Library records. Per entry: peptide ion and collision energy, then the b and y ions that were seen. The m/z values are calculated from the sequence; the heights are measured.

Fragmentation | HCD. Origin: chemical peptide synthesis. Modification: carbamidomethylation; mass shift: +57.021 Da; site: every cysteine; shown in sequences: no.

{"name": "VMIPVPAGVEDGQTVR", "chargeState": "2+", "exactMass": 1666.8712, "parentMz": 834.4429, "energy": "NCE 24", "peak_list": [[175.119, 1, "y1"], [231.116, 39, "b2"], [344.200, 13, "b3"], [441.253, 4, "b4"], [540.321, 12, "b5"], [560.315, 4, "y5"], [564.786, 100, "y11++"], [662.846, 86, "y13++"], [675.342, 2, "y6"], [719.388, 29, "y14++"], [784.909, 2, "y15++"], [804.385, 3, "y7"], [960.474, 6, "y9"], [1031.512, 3, "y10"], [1128.564, 76, "y11"], [1227.633, 4, "y12"], [1324.686, 58, "y13"], [1437.770, 2, "y14"]]}

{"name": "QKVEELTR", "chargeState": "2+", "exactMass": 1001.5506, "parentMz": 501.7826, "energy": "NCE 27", "peak_list": [[175.119, 9, "y1"], [257.161, 4, "b2"], [276.167, 11, "y2"], [356.229, 10, "b3"], [373.706, 1, "y6++"], [389.251, 19, "y3"], [437.753, 13, "y7++"], [518.293, 31, "y4"], [647.336, 64, "y5"], [746.404, 100, "y6"], [874.499, 1, "y7"]]}

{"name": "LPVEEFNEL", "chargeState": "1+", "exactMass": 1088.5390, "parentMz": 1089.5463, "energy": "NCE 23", "peak_list": [[211.144, 2, "b2"], [310.213, 3, "b3"], [375.187, 3, "y3"], [439.255, 14, "b4"], [522.256, 3, "y4"], [568.298, 40, "b5"], [651.298, 7, "y5"], [715.366, 47, "b6"], [780.341, 15, "y6"], [829.409, 40, "b7"], [879.409, 3, "y7"], [958.452, 100, "b8"], [976.462, 14, "y8"]]}

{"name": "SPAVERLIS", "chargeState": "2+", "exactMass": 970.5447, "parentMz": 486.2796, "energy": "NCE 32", "peak_list": [[106.050, 5, "y1"], [185.092, 28, "b2"], [219.134, 5, "y2"], [256.129, 22, "b3"], [320.674, 10, "b6++"], [355.198, 3, "b4"], [377.216, 7, "b7++"], [433.758, 2, "b8++"], [442.764, 37, "y8++"], [488.319, 7, "y4"], [617.362, 41, "y5"], [640.341, 8, "b6"], [716.430, 61, "y6"], [753.425, 15, "b7"], [787.467, 100, "y7"], [866.509, 2, "b8"], [884.520, 7, "y8"]]}

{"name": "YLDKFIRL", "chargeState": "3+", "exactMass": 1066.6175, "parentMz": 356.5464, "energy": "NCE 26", "peak_list": [[132.102, 1, "y1"], [274.681, 2, "y4++"], [277.155, 4, "b2"], [288.203, 22, "y2"], [338.729, 41, "y5++"], [392.182, 2, "b3"], [396.242, 80, "y6++"], [401.287, 49, "y3"], [452.784, 91, "y7++"], [548.355, 100, "y4"], [676.450, 27, "y5"], [791.477, 24, "y6"]]}

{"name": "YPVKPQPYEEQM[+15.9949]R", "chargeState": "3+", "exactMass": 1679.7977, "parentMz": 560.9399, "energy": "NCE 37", "peak_list": [[175.119, 56, "y1"], [261.123, 56, "b2"], [293.173, 5, "b5++"], [322.154, 7, "y2"], [360.192, 21, "b3"], [405.729, 12, "b7++"], [450.213, 25, "y3"], [484.711, 37, "y7++"], [488.287, 12, "b4"], [579.255, 44, "y4"], [585.340, 7, "b5"], [597.266, 16, "y9++"], [661.314, 30, "y10++"], [708.298, 81, "y5"], [713.398, 26, "b6"], [759.375, 5, "y12++"], [871.361, 35, "y6"], [968.414, 100, "y7"], [1096.473, 7, "y8"], [1193.526, 60, "y9"]]}

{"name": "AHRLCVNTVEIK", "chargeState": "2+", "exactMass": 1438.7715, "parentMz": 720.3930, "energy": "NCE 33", "peak_list": [[147.113, 51, "y1"], [209.103, 9, "b2"], [260.197, 58, "y2"], [365.204, 8, "b3"], [369.197, 4, "b6++"], [389.239, 20, "y3"], [426.219, 20, "b7++"], [476.743, 89, "b8++"], [478.288, 3, "b4"], [481.752, 2, "y8++"], [488.308, 5, "y4"], [526.277, 29, "b9++"], [589.356, 4, "y5"], [590.798, 64, "b10++"], [616.345, 2, "y10++"], [638.319, 7, "b5"], [647.340, 6, "b11++"], [684.874, 3, "y11++"], [703.398, 8, "y6"], [737.388, 10, "b6"], [802.467, 2, "y7"], [851.430, 15, "b7"], [952.478, 21, "b8"], [962.498, 2, "y8"], [1051.547, 24, "b9"], [1075.582, 3, "y9"], [1180.589, 100, "b10"], [1293.673, 17, "b11"]]}

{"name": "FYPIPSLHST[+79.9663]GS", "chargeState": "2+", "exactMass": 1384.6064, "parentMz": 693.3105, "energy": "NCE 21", "peak_list": [[311.139, 20, "b2"], [408.192, 8, "b3"], [433.176, 3, "y8++"], [521.276, 8, "b4"], [538.245, 100, "y10++"], [568.176, 2, "y5"], [619.776, 5, "y11++"], [865.345, 41, "y8"], [978.429, 3, "y9"], [1075.482, 45, "y10"]]}

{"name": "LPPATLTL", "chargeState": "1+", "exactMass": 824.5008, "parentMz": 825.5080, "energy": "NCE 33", "peak_list": [[211.144, 34, "b2"], [379.234, 14, "b4"], [480.282, 35, "b5"], [593.366, 32, "b6"], [615.371, 16, "y6"], [694.413, 23, "b7"], [712.424, 100, "y7"]]}

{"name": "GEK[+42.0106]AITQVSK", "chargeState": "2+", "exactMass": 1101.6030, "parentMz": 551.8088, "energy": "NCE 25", "peak_list": [[147.113, 7, "y1"], [187.071, 15, "b2"], [234.145, 19, "y2"], [333.213, 9, "y3"], [357.177, 63, "b3"], [428.214, 32, "b4"], [458.777, 90, "y8++"], [461.272, 9, "y4"], [541.298, 14, "b5"], [562.320, 51, "y5"], [642.346, 3, "b6"], [675.404, 54, "y6"], [746.441, 100, "y7"], [770.404, 3, "b7"], [869.473, 6, "b8"], [916.546, 29, "y8"], [956.505, 4, "b9"]]}

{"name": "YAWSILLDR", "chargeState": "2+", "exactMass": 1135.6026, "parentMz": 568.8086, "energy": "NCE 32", "peak_list": [[175.119, 22, "y1"], [235.108, 30, "b2"], [290.146, 11, "y2"], [403.230, 22, "y3"], [421.187, 7, "b3"], [451.758, 5, "y7++"], [508.219, 7, "b4"], [516.314, 57, "y4"], [629.398, 41, "y5"], [716.430, 100, "y6"], [902.509, 69, "y7"], [973.547, 19, "y8"]]}